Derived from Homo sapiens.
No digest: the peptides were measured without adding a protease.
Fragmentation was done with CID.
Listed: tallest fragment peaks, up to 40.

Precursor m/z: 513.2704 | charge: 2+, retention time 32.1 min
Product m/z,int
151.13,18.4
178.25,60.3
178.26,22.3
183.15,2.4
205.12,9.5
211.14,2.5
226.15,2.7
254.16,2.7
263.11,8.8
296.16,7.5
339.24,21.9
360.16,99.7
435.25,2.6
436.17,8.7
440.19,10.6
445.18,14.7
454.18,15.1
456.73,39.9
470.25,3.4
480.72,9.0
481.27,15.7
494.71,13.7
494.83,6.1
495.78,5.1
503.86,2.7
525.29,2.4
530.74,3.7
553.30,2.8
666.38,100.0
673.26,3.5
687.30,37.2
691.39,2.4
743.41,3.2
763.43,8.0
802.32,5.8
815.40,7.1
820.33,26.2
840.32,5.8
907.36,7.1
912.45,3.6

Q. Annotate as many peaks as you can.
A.
y2 263.11
y3 360.16
y6 687.30
y7 815.40
y8 912.45
y8++ 456.73
b2 211.14
b3 339.24
b6 666.38
b7 763.43
y3-CH4SO 296.16
a2 183.15
p-CH4SO++ 481.27
int(PK) 226.15
int(PKPTE) 553.30

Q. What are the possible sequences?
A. LPKPTEPPM(ox)
Match confidence: 0.99

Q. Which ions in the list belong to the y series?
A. y2, y3, y6, y7 and y8.

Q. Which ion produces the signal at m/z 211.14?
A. m/z 211.14 is labelled b2, which refers to the first 2 residues (LP), charge 1+.

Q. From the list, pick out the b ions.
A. b2, b3, b6 and b7.